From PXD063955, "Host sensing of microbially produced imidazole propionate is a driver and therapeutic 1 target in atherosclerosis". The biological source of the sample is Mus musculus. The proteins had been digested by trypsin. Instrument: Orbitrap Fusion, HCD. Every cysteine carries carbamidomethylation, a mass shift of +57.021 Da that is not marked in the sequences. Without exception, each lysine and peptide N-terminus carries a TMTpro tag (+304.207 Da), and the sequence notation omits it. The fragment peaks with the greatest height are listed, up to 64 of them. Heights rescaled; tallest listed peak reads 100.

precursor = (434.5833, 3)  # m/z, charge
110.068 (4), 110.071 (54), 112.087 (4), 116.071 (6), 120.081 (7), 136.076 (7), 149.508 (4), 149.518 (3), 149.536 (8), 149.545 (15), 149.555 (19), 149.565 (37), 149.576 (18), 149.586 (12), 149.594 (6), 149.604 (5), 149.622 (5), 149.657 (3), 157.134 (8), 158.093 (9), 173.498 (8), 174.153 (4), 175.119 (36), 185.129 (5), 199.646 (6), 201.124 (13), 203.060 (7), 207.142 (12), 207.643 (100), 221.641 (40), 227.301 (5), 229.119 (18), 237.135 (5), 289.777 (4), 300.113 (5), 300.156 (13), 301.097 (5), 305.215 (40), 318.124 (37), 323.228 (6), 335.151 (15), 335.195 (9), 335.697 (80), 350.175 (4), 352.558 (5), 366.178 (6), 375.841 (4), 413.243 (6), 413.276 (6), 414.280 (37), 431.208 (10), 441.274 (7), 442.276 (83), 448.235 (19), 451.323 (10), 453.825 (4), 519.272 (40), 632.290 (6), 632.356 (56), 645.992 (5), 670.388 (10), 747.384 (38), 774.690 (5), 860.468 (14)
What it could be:
- HLDLALCR: 99%
Modified residues: only the fixed ones; Monoisotopic mass: 1300.7246 Da; Precursor error: +2.6 ppm; Matched intensity: 63%; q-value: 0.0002; From protein: Lamina-associated polypeptide 2, isoforms alpha/zeta (Tmpo, Q61033); Organism: Mus musculus; Precursor neutral mass: 1300.728 Da; Order not fixed by the main ion series: none
Peak labels:
175.119: y1
335.151: y2
448.235: y3
519.272: y4
632.356: y5
747.384: y6
860.468: y7
442.276: b1
221.641: b1^2
670.388: b3
335.697: b3^2
158.093: y1-NH3
318.124: y2-NH3
431.208: y3-NH3
414.280: a1
157.134: internal-LA-CO
185.129: internal-LA
201.124: internal-LD-CO
229.119: internal-LD
300.156: internal-DLA
413.243: internal-LDLA
110.071: imm H
112.087: imm R-NH3
305.215: tag ion